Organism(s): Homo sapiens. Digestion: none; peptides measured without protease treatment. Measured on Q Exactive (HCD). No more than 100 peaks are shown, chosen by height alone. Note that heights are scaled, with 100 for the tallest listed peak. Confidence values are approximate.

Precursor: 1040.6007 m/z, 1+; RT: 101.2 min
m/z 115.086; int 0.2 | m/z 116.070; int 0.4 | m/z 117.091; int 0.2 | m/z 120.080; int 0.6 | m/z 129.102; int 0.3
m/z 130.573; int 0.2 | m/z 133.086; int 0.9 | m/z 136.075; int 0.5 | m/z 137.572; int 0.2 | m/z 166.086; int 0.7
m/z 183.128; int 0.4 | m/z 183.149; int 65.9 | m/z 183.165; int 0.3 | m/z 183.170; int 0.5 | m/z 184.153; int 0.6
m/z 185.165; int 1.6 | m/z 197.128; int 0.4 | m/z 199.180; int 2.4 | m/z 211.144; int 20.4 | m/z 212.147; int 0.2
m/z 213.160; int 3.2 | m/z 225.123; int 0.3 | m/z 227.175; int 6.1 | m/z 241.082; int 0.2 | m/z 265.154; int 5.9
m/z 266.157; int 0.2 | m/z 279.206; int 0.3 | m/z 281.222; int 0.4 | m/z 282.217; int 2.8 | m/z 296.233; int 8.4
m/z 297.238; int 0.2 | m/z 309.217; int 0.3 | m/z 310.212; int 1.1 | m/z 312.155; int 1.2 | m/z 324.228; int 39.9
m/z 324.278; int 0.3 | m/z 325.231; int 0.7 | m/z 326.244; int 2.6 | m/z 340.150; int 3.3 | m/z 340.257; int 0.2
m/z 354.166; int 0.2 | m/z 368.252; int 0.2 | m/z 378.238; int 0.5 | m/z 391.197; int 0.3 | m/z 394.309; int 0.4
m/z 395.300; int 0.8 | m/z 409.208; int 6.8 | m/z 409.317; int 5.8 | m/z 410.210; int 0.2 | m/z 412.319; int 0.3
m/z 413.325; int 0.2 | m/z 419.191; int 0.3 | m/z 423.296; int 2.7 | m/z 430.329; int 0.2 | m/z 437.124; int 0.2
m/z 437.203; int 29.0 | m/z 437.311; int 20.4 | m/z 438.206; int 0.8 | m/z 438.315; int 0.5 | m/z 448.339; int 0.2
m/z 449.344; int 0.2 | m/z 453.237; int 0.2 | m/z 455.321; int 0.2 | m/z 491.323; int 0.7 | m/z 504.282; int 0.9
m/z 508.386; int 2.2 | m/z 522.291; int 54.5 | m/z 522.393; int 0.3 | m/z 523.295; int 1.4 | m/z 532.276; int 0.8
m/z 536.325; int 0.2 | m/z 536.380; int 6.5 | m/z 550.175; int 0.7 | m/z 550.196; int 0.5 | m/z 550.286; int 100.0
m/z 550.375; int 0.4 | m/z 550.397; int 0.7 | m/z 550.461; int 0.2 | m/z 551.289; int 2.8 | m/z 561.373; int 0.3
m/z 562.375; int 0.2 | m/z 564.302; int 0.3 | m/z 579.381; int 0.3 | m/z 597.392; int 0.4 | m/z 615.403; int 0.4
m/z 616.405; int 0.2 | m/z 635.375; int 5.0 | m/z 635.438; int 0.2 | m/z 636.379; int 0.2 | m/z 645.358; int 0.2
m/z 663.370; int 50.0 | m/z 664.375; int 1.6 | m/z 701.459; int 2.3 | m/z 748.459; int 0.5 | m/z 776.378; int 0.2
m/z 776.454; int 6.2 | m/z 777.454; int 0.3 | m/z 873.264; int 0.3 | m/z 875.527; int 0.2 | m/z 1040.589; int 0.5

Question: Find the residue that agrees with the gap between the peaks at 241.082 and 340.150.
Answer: The distance between the peaks is 99.068, which fits the residue mass of valine (V), 99.068.

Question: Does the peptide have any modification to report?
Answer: Yes, the peptide bears cyclisation to pyroglutamate on the N-terminus.

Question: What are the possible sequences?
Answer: [-17.0265]-QEVPIIIVF
How sure: confident

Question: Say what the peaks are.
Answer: 120.080 Imm-F | 166.086 y1 | 183.149 internal-PI-CO | 184.153 internal-PI-CO 13C | 185.165 internal-IV-CO | 197.128 internal-VP | 199.180 internal-II-CO | 211.144 internal-PI | 212.147 internal-PI 13C | 213.160 internal-IV | 227.175 internal-II | 241.082 b2 | 265.154 y2 | 266.157 y2 13C | 310.212 internal-VPI | 312.155 a3 | 324.228 internal-PII | 325.231 internal-PII 13C | 326.244 internal-IIV | 340.150 b3 | 340.257 internal-III | 378.238 y3 | 409.208 a4 | 410.210 a4 13C | 419.191 b4-H2O | 423.296 internal-VPII | 437.203 b4 | 437.311 internal-PIII | 438.206 b4 13C | 438.315 internal-PIII 13C | 491.323 y4 | 522.291 a5 | 523.295 a5 13C | 532.276 b5-H2O | 536.380 internal-PIIIV | 550.286 b5 | 635.375 a6 | 636.379 a6 13C | 645.358 b6-H2O | 663.370 b6 | 664.375 b6 13C | 701.459 y6 | 748.459 a7 | 776.454 b7 | 777.454 b7 13C | 875.527 b8

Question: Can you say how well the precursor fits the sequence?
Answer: Compared with the calculated m/z (1040.6027), the error amounts to -1.9 ppm.

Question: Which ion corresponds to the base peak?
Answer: m/z: 550.286 | Ion: b5 | Description: the first 5 residues (QEVPI), charge 1+

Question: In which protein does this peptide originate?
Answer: DNA-directed RNA polymerase II subunit RPB2 (POLR2B, P30876), residues 265 to 273.